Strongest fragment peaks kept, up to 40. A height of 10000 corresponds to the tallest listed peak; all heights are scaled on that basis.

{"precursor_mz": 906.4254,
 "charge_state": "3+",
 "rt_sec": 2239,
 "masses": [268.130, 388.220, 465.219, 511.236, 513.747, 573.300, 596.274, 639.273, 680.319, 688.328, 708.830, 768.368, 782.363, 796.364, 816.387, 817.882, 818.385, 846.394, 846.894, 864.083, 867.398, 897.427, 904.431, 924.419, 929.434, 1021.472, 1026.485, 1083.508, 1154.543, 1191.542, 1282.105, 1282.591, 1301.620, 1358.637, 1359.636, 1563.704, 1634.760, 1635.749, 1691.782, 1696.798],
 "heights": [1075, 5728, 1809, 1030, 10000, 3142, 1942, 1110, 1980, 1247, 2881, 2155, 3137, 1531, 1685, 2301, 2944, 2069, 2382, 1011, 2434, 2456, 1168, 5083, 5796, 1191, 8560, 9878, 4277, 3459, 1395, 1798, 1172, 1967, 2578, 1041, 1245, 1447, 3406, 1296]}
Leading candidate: GPP[Oxidation]GERGEAGPP[Oxidation]GPAGFAGPP[Oxidation]GADGQP[Oxidation]GAK
Estimated confidence: favoured
Fragment matches: y11++ = 513.747, y12 = 1083.508, y11 = 1026.485, y10 = 929.434, y4 = 388.220, b10 = 924.419, y13 = 1154.543, b13 = 1191.542, b19 = 1691.782, y6 = 573.300, b17++ = 782.363, b18++ iso1 = 818.385, b16++ = 708.830, b15 = 1359.636, y20++ = 897.427, b9 = 867.398, b19++ iso1 = 846.894, b18++ = 817.882, a8 = 768.368, b19++ = 846.394, b15++ = 680.319, y15 = 1358.637, b13++ = 596.274, y10++ = 465.219, y9 = 816.387, b8 = 796.364, b18 iso1 = 1635.749, y28++ = 1282.105, y19 = 1696.798, y7 = 688.328, b18 = 1634.760, b11 = 1021.472, y14 = 1301.620, b3 = 268.130, b11++ = 511.236

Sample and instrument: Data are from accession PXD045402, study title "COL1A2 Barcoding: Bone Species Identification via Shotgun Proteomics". Sample conditions: material: bone; organism: Xiphias gladius (swordfish); extract: EDTA-decalcified, heat-gelatinized collagen, trypsin digest. enzyme=trypsin. Instrument: Q Exactive (fragmentation by HCD).